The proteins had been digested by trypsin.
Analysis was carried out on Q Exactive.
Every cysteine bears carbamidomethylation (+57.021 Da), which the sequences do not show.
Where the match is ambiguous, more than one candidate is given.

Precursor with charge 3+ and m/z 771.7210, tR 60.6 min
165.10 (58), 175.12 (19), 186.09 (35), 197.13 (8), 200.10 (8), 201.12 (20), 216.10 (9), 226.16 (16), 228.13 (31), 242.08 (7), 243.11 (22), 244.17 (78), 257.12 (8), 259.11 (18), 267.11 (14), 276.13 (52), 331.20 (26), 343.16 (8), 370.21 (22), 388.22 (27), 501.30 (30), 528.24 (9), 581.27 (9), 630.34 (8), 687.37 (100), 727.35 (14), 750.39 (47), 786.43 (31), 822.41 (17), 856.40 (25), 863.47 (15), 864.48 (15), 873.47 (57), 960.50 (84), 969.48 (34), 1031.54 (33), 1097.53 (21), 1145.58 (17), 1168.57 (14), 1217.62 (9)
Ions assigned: 186.09 is int. AN; 200.10 is int. QA; 201.12 is int. TV; 216.10 is int. NT; 226.16 is y2-H2O; 243.11 is int. QN; 244.17 is y2; 257.12 is int. ANA; 259.11 is b2-NH3; 267.11 is int. HE; 276.13 is b2; 331.20 is y3; 370.21 is y4-H2O; 388.22 is y4; 501.30 is y5; 630.34 is y6; 687.37 is y7; 727.35 is b6; 786.43 is y8; 856.40 is b7; 873.47 is y9; 960.50 is y10; 969.48 is b8; 1031.54 is y11; 1097.53 is b9; 1145.58 is y12; 1168.57 is b10
Candidate peptides:
#1 FQNTVHEIQANASSVGEIGSPK (0.99)
Mods: none | Chemical formula: C99H157N29O35 | Precursor error: +0.6 ppm | Intensity explained: 77% | Precursor neutral mass: 2312.141 Da | Residues whose order the peaks leave open: F1-Q2, N3-H6, P21-K22